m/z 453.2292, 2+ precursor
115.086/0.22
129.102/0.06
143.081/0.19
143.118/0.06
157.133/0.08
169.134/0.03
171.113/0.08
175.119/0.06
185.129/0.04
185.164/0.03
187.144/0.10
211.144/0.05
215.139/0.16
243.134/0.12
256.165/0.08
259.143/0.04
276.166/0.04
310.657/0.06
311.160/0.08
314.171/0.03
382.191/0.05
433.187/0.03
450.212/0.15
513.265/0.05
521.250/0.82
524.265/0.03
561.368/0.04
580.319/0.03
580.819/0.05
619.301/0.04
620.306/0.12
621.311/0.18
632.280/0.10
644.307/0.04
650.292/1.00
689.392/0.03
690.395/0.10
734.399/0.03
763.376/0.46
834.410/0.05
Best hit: AALEAC[Propionamide]TR (90%)
PTMs: propionamide on C6; Theoretical neutral mass: 904.4437 Da; Share of listed intensity explained: 73%; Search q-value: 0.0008; Protein: Enoyl-[acyl-carrier-protein] reductase [NADH] (Amuc_1642, B2UM18); Protein positions: 167-174; Protein's organism: Akkermansia muciniphila
Annotated peaks: 175.119 [y1], 276.166 [y2], 450.212 [y3], 521.250 [y4], 650.292 [y5], 763.376 [y6], 382.191 [y6^2+], 834.410 [y7], 143.081 [b2], 256.165 [b3], 433.187 [y3-NH3], 632.280 [y5-H2O], 115.086 [a2], 157.133 [AL-CO internal], 185.129 [AL internal], 215.139 [LE-CO internal], 243.134 [LE internal], 314.171 [ALE internal]

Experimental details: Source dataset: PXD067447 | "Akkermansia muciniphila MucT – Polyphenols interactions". Species sampled: Akkermansia muciniphila ATCC BAA-835. Digested with trypsin. Fragmentation by HCD; spectra measured on Orbitrap Exploris 480.